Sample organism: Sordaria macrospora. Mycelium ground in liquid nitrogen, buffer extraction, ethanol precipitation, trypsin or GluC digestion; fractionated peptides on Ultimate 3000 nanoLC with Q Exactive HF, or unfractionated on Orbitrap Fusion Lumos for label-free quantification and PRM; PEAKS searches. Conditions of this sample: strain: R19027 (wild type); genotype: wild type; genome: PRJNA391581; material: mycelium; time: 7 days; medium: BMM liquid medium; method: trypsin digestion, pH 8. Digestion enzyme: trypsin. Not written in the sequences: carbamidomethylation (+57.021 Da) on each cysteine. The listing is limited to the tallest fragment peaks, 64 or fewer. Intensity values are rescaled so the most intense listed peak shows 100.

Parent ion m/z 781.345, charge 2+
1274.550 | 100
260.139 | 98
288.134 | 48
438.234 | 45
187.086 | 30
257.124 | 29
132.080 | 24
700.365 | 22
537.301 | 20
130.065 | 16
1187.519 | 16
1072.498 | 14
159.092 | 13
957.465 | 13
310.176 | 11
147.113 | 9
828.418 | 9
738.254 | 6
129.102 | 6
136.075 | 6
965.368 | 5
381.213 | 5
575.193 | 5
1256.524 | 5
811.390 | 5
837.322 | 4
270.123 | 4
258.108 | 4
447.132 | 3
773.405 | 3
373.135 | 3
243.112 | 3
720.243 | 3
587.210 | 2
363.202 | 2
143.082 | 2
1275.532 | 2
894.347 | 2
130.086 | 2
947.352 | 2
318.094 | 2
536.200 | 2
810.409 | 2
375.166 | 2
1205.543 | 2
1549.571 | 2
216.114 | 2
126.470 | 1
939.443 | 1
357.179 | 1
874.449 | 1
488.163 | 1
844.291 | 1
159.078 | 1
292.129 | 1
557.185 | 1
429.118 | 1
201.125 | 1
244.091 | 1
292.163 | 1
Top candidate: TWSDDEQYVGAYK - near certain, 99%
Modifications: none; Elemental formula: C70H96N16O25; Theoretical neutral mass: 1560.6733 Da; Share of listed intensity explained: 75%; From protein: Glutathione S-transferase (SMACR_01241, A0A8S8ZHI3); Location: 308-320; Organism: Sordaria macrospora; Measured neutral mass: 1560.675 Da
Annotated peaks: 129.102: y1-H2O+, 130.086: y1-NH3+, 136.075: Imm-Y, 147.113: y1+, 159.092: Imm-W, 258.108: internal EQ, 260.139: a2+, 270.123: b2-H2O+, 288.134: b2+, 292.129: internal QY, 292.163: y2-H2O+, 310.176: y2+, 318.094: internal SDD, 363.202: y3-H2O+, 373.135: internal DEQ, 375.166: b3+, 381.213: y3+, 438.234: y4+, 447.132: internal SDDE, 488.163: internal DDEQ, 536.200: internal DEQY, 537.301: y5+, 587.210: b5-H2O+, 700.365: y6+, 811.390: y7-NH3+, 828.418: y7+, 957.465: y8+, 1072.498: y9+, 1187.519: y10+, 1274.550: y11+